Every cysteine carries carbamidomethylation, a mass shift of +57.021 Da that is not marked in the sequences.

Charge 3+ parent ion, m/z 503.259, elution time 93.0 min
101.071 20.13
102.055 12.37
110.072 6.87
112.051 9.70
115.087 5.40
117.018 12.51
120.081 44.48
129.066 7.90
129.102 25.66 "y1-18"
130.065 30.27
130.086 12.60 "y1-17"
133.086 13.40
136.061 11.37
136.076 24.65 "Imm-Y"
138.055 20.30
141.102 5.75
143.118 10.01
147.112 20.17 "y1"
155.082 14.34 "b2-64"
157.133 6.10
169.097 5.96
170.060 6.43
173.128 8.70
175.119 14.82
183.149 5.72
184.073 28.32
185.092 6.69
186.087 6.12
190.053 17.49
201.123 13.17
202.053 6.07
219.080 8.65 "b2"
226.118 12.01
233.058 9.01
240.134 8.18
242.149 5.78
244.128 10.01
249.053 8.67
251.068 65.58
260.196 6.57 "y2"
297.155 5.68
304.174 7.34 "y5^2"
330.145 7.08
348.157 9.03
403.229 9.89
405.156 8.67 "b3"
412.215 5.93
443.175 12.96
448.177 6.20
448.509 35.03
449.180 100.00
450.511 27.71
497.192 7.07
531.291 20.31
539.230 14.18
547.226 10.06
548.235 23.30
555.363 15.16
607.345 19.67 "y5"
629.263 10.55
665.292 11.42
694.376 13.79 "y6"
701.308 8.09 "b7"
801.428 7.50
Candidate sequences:
- AM[+15.9949]WAPGALSPSYLK 90%
Mods: oxidation on M2
Bonds covered: 7 of 13
Source protein: Chlorophyll a-b binding protein, chloroplastic (D9Q98_003933, A0A9D4TRC3)
Protein positions: 38-51
Observed mass: 1506.755 Da
Residues whose order the peaks leave open: A1-M2, A4-A7, P10-Y12

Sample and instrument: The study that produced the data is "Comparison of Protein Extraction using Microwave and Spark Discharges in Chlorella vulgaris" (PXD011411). Sampled organism(s): Chlorella vulgaris. The study compares protein extraction from the green alga Chlorella vulgaris by classical microwave treatment and by a self-developed spark discharge (plasma), and looks at protein modifications to judge which method is gentler. Proteins were recovered from the supernatant and the pellet, processed either directly after treatment or after 2 h incubation on ice. Pellets bead-homogenised in TRIS/NaCl/TCEP buffer with CHAPS rinse; acetone precipitation, TCEP reduction, iodoacetamide alkylation, trypsin digestion, C18 stage-tip desalting; nano-LC reversed-phase C18 245 min gradient on Q Exactive, DDA Top10 HCD, label-free. Sample conditions: material: whole cells; treatment: spark discharge; extract: pellet; time: directly processed. Protease used: trypsin. Note that the data were acquired on Q Exactive with HCD fragmentation.